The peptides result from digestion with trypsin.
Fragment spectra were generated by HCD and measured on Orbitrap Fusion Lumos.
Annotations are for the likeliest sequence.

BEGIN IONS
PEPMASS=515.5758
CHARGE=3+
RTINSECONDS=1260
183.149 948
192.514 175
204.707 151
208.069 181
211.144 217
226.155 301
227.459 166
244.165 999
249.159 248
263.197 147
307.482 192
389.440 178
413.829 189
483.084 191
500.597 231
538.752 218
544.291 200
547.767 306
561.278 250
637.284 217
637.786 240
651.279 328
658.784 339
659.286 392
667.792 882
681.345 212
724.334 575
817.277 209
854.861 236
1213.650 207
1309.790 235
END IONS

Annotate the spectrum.
244.165,y2
544.291,y4
681.345,y5
538.752,y8²⁺
667.792,y10²⁺
724.334,y11²⁺
211.144,b2
651.279,b10²⁺
226.155,y2-H2O
658.784,y10-H2O²⁺
659.286,y10-NH3²⁺
183.149,a2

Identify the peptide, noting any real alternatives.
PIEEEHEHYHPK - high, 99%